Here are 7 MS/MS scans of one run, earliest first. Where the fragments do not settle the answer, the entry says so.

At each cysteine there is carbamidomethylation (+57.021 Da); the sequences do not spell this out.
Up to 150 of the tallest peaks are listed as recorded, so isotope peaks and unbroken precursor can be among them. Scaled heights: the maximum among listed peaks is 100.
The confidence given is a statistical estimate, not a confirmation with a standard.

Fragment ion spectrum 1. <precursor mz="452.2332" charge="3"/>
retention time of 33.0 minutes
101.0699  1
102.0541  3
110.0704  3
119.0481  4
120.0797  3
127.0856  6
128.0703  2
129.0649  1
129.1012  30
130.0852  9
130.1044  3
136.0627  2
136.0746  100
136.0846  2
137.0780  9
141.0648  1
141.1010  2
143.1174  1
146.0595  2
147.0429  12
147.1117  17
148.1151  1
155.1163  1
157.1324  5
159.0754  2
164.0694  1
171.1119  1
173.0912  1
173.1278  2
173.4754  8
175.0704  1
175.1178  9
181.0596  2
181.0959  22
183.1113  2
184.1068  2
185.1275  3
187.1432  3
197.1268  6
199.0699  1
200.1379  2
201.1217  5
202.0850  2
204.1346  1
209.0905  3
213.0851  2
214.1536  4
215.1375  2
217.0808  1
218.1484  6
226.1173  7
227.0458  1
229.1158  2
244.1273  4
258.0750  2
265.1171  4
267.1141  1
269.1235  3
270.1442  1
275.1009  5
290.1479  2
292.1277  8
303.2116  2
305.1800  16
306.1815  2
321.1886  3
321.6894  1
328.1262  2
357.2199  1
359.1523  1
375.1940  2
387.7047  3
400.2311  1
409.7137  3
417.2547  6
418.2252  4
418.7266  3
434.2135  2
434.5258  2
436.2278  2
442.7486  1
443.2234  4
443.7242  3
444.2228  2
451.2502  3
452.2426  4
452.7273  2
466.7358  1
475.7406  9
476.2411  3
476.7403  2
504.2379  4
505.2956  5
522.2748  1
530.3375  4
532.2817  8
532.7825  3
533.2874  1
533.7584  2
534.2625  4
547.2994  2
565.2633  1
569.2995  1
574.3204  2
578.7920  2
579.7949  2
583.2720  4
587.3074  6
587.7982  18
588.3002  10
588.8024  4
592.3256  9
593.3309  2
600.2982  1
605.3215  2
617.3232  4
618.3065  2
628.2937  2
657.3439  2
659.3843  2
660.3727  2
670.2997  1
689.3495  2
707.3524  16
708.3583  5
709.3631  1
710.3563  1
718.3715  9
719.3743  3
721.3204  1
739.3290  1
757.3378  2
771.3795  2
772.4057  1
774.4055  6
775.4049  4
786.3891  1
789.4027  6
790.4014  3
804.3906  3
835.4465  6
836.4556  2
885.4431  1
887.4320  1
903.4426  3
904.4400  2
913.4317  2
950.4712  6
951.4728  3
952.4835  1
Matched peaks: 147.11 -> y1 +K | 218.15 -> y2 +A | 305.18 -> y3 +S | 505.30 -> y5 +SI | 592.33 -> y6 +S | 707.35 -> y7 +D | 835.45 -> y8 +K | 418.23 -> y8++ | 950.47 -> y9 +D | 475.74 -> y9++ | 532.28 -> y10++ +L | 292.13 -> b2 +YQ | 129.10 -> y1-H2O | 130.09 -> y1-NH3 | 200.14 -> y2-H2O | 201.12 -> y2-NH3 | 574.32 -> y6-H2O | 409.71 -> y8-NH3++ | 466.74 -> y9-H2O++ | 587.31 -> y11-H2O++ | 587.80 -> y11-NH3++ | 275.10 -> b2-NH3 | 141.06 -> int. SA-H2O | 159.08 -> int. SA | 175.07 -> int. SS | 229.12 -> int. LD | 244.13 -> int. DK | 359.15 -> int. DKD | 101.07 -> Imm-Q | 136.07 -> Imm-Y | 130.10 -> y1-H2O isotope | 137.08 -> Imm-Y isotope | 148.12 -> y1 isotope | 306.18 -> y3 isotope | 418.73 -> y8++ isotope | 476.24 -> y9++ isotope | 476.74 -> y9++ 2nd isotope | 532.78 -> y10++ isotope | 533.29 -> y10++ 2nd isotope | 588.30 -> y11-NH3++ isotope | 588.80 -> y11-NH3++ 2nd isotope | 593.33 -> y6 isotope | 708.36 -> y7 isotope | 709.36 -> y7 2nd isotope | 836.46 -> y8 isotope | 951.47 -> y9 isotope | 952.48 -> y9 2nd isotope
Top hit: YQLDKDSSISAK
Conf.: almost certain
Modifications: none | Calculated monoisotopic mass: 1353.6776 Da

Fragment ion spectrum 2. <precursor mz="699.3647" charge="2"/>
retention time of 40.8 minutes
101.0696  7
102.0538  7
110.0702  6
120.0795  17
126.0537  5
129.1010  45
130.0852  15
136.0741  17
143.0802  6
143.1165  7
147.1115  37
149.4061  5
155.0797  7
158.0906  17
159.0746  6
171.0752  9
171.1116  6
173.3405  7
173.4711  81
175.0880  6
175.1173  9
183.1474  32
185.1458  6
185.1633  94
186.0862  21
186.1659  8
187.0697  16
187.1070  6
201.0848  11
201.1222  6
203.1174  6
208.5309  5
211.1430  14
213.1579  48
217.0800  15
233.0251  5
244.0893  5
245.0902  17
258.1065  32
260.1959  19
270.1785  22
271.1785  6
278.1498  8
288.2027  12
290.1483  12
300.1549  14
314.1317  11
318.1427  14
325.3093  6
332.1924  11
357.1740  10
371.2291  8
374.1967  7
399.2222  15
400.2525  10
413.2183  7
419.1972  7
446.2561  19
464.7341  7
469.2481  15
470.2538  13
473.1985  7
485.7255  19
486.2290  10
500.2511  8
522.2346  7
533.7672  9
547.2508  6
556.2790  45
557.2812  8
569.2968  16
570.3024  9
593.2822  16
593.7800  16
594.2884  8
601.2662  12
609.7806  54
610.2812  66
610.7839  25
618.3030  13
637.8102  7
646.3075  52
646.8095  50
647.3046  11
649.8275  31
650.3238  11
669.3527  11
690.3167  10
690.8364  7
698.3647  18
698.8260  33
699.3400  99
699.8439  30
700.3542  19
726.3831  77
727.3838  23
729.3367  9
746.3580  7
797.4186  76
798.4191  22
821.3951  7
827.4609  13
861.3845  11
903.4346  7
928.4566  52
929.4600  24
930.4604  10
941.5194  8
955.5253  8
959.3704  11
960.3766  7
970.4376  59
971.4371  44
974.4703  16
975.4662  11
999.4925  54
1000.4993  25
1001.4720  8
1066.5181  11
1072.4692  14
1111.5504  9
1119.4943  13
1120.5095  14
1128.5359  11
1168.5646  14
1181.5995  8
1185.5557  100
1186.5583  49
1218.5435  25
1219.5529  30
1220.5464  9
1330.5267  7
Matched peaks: 147.11 -> y1 +K | 332.19 -> y3 +NA | 469.25 -> y4 +H | 556.28 -> y5 +S | 726.38 -> y7 +GI | 797.42 -> y8 +A | 928.46 -> y9 +M | 464.73 -> y9++ | 999.49 -> y10 +A | 500.25 -> y10++ | 1128.54 -> y11 +E | 1185.56 -> y12 +G | 593.28 -> y12++ | 649.83 -> y13++ +L | 213.16 -> b2 +VL | 270.18 -> b3 +G | 399.22 -> b4 +E | 1066.52 -> b11 | 533.77 -> b11++ | 129.10 -> y1-H2O | 130.09 -> y1-NH3 | 201.12 -> y2-NH3 | 185.16 -> a2 | 143.12 -> int. LG-CO | 158.09 -> int. NA-CO | 159.07 -> int. GE-CO | 171.11 -> int. LG | 186.09 -> int. NA | 187.07 -> int. GE | 201.08 -> int. EA | 258.11 -> int. GEA | 300.15 -> int. LGE | 102.05 -> Imm-E | 110.07 -> Imm-H | 186.17 -> a2 isotope | 557.28 -> y5 isotope | 593.78 -> y12++ isotope | 650.32 -> y13++ isotope | 727.38 -> y7 isotope | 798.42 -> y8 isotope | 929.46 -> y9 isotope | 930.46 -> y9 2nd isotope | 1000.50 -> y10 isotope | 1186.56 -> y12 isotope
Top hit: VLGEAMAGISHNAK
Conf.: almost certain
Modifications: none | Calculated monoisotopic mass: 1396.7133 Da

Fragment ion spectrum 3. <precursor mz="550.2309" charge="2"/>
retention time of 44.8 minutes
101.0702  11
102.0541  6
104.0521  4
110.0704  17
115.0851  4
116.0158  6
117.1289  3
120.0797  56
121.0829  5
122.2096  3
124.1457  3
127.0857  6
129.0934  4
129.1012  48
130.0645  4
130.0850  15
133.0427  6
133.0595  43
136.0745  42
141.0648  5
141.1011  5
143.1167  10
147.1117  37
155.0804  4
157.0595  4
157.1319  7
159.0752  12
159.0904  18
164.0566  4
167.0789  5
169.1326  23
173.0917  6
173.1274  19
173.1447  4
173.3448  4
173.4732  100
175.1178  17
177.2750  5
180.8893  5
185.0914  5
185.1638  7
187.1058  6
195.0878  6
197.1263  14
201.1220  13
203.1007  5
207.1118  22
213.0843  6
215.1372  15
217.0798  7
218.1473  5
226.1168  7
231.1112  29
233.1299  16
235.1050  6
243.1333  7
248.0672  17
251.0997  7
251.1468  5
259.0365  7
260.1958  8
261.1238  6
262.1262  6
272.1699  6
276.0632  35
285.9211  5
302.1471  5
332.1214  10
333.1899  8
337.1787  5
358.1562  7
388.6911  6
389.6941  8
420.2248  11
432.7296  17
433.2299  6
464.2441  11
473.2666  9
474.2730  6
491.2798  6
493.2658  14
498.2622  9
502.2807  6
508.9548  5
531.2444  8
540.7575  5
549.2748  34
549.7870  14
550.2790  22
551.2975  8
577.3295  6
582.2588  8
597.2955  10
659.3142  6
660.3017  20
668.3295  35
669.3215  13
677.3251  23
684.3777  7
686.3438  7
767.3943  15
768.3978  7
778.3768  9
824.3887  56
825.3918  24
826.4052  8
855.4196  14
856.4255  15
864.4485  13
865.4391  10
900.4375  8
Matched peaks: 147.11 -> y1 +K | 260.20 -> y2 +L | 420.22 -> y3 +C | 677.33 -> y5 +QE | 824.39 -> y6 +F | 276.06 -> b2 +DC | 129.10 -> y1-H2O | 130.09 -> y1-NH3 | 659.31 -> y5-H2O | 660.30 -> y5-NH3 | 248.07 -> a2 | 101.07 -> Imm-Q | 102.05 -> Imm-E | 120.08 -> Imm-F | 133.04 -> Imm-C(cam) | 121.08 -> Imm-F isotope | 825.39 -> y6 isotope
Top hit: DCFQECLK
Conf.: almost certain
Modifications: only the fixed ones | Calculated monoisotopic mass: 1098.4474 Da

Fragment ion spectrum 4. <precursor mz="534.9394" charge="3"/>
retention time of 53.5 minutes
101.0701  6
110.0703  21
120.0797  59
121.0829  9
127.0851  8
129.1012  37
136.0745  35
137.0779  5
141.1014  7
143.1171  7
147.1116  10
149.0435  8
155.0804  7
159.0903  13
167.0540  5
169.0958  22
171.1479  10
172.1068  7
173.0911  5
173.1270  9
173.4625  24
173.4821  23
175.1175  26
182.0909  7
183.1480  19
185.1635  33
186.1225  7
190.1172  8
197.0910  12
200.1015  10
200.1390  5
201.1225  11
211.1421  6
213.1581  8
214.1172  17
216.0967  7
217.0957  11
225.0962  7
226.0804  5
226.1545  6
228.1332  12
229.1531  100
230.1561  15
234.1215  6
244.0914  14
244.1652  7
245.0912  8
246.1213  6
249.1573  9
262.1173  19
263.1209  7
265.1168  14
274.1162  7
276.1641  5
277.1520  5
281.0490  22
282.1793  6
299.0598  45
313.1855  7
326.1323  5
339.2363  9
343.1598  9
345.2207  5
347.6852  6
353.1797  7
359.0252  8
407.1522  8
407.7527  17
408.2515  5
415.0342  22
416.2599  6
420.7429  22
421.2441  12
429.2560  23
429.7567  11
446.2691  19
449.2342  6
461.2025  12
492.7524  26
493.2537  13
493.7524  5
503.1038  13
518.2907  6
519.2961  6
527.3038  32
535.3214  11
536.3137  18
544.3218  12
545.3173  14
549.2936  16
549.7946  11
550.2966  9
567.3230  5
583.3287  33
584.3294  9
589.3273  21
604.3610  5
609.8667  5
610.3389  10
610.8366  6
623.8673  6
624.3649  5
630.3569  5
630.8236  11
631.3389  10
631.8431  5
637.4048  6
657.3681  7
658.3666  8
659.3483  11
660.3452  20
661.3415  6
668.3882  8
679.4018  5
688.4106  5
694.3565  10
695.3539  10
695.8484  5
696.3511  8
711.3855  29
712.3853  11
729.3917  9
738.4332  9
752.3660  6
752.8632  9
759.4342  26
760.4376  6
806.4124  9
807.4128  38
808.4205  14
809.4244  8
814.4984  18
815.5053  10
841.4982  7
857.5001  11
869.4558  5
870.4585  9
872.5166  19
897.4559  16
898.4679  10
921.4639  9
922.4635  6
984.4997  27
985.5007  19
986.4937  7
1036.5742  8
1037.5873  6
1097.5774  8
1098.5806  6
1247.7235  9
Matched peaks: 175.12 -> y1 +R | 446.27 -> y4 +SAI | 583.33 -> y5 +H | 711.39 -> y6 +Q | 897.46 -> y7 +W | 449.23 -> y7++ | 984.50 -> y8 +S | 492.75 -> y8++ | 1097.58 -> y9 +L | 549.29 -> y9++ | 630.82 -> y10++ +Y | 752.37 -> y12++ +NE | 214.12 -> b2 +VN | 343.16 -> b3 +E | 694.36 -> y6-NH3 | 347.69 -> y6-NH3++ | 197.09 -> b2-NH3 | 326.13 -> b3-NH3 | 186.12 -> a2 | 407.15 -> int. NEY | 101.07 -> Imm-Q | 110.07 -> Imm-H | 136.07 -> Imm-Y | 159.09 -> Imm-W | 137.08 -> Imm-Y isotope | 493.25 -> y8++ isotope | 493.75 -> y8++ 2nd isotope | 549.79 -> y9++ isotope | 550.30 -> y9++ 2nd isotope | 584.33 -> y5 isotope | 712.39 -> y6 isotope | 752.86 -> y12++ isotope | 985.50 -> y8 isotope | 1098.58 -> y9 isotope
Top hit: VNEYLSWQHSAIR
Conf.: almost certain
Modifications: none | Calculated monoisotopic mass: 1601.7950 Da

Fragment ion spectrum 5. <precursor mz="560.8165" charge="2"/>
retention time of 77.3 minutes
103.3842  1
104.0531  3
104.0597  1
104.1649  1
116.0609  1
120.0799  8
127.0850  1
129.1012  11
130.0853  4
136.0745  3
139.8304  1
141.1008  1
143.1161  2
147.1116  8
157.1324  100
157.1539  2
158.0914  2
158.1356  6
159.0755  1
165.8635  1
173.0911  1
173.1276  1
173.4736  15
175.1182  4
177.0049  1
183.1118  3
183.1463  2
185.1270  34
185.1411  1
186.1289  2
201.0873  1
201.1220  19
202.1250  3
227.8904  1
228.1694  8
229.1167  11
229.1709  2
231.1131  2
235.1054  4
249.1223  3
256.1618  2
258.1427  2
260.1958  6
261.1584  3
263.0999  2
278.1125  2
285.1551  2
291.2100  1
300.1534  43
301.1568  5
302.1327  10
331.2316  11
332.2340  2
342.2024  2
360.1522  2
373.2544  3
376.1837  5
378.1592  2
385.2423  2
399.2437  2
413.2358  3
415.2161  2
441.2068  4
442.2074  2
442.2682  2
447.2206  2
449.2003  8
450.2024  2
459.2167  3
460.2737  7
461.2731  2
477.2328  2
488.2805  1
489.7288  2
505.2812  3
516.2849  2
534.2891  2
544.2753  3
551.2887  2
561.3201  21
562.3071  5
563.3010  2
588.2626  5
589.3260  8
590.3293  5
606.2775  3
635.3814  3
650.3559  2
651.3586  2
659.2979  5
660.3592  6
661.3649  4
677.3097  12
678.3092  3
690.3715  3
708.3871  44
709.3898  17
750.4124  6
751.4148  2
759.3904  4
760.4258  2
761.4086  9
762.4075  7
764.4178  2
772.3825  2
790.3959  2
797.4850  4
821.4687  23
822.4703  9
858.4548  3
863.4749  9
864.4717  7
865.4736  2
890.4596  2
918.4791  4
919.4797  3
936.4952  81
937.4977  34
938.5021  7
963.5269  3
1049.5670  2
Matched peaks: 147.11 -> y1 +K | 260.20 -> y2 +I | 331.23 -> y3 +A | 460.27 -> y4 +E | 708.39 -> y6 +FT | 821.47 -> y7 +L | 936.50 -> y8 +D | 185.13 -> b2 +AL | 300.15 -> b3 +D | 413.24 -> b4 +L | 790.40 -> b7 +FTE | 129.10 -> y1-H2O | 130.09 -> y1-NH3 | 690.37 -> y6-H2O | 918.48 -> y8-H2O | 516.28 -> y9-H2O++ | 772.38 -> b7-H2O | 157.13 -> a2 | 385.24 -> a4 | 173.09 -> int. EA-CO | 201.09 -> int. EA | 201.12 -> int. LD-CO | 229.12 -> int. LD | 231.11 -> int. FT-H2O | 249.12 -> int. FT | 261.16 -> int. LF | 302.13 -> int. TEA | 342.20 -> int. LDL | 376.18 -> int. DLF | 415.22 -> int. TEAI | 449.20 -> int. FTEA | 477.23 -> int. DLFT | 120.08 -> Imm-F | 158.14 -> a2 isotope | 186.13 -> b2 isotope | 202.13 -> int. LD-CO isotope | 301.16 -> b3 isotope | 332.23 -> y3 isotope | 450.20 -> int. FTEA isotope | 461.27 -> y4 isotope | 709.39 -> y6 isotope | 822.47 -> y7 isotope | 919.48 -> y8-H2O isotope | 937.50 -> y8 isotope | 938.50 -> y8 2nd isotope
Top hit: ALDLFTEAIK
Conf.: almost certain
Modifications: none | Calculated monoisotopic mass: 1119.6176 Da

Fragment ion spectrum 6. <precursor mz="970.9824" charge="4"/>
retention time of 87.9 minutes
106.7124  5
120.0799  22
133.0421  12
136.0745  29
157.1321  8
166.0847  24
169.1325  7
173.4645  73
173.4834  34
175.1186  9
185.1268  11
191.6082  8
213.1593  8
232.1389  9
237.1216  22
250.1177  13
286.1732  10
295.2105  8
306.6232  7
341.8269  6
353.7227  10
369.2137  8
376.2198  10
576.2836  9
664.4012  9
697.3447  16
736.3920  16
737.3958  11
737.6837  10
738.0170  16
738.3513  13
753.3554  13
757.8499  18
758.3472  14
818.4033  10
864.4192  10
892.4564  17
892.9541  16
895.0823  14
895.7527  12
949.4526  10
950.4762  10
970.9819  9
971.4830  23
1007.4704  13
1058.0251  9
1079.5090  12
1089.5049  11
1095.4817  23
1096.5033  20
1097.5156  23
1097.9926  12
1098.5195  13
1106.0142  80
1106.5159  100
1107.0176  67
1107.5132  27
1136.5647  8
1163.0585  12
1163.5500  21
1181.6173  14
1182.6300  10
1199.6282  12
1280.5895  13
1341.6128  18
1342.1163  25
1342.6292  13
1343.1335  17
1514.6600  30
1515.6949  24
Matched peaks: 175.12 -> y1 +R | 232.14 -> y2 +G | 576.28 -> y5 +TGW | 1095.48 -> y9 | 1280.59 -> y11 +NA | 1514.66 -> y13 +PH | 757.85 -> y13++ | 1106.01 -> y20++ | 737.68 -> y20+++ | 1341.61 -> y24++ | 185.13 -> b2 +LA | 286.17 -> b3 +T | 1199.63 -> b12 | 1097.52 -> y20-NH3++ | 664.40 -> b7-H2O | 1181.62 -> b12-H2O | 157.13 -> a2 | 133.04 -> Imm-C(cam) | 136.07 -> Imm-Y | 738.02 -> y20+++ isotope | 738.35 -> y20+++ 2nd isotope | 758.35 -> y13++ isotope | 1106.52 -> y20++ isotope | 1107.02 -> y20++ 2nd isotope | 1107.51 -> y20++ 3rd isotope | 1182.63 -> b12-H2O isotope | 1342.12 -> y24++ isotope | 1342.63 -> y24++ 2nd isotope | 1343.13 -> y24++ 3rd isotope
Top hit: LATPVTVSDTITPTCLPTNGDVLPHNAPCYVTGWGR
Conf.: highly likely
Modifications: only the fixed ones | Calculated monoisotopic mass: 3879.8924 Da

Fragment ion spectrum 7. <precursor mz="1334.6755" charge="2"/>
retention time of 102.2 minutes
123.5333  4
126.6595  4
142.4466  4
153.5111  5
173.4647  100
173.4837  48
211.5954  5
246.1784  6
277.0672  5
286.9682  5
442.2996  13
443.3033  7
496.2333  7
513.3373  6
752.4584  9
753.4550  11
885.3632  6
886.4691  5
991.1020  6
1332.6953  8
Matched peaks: 246.18 -> y2 +VK | 442.30 -> y4 +PV | 513.34 -> y5 +A | 752.46 -> y8 +PAA | 496.23 -> b5 | 443.30 -> y4 isotope
Top hit: [Gln->pyro-Glu]-QPSLSSDDALDILSGGFTEPAAAPVVK
Conf.: about even

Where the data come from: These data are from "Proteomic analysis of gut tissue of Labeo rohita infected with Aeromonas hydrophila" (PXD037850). This one is from Labeo rohita. Experimental condition: material: intestine tissue; treatment: vehicle (PBS injection); time: 48 hours post infection. Enzyme used for proteolysis: trypsin. Instrument: Orbitrap Fusion; fragmentation: HCD.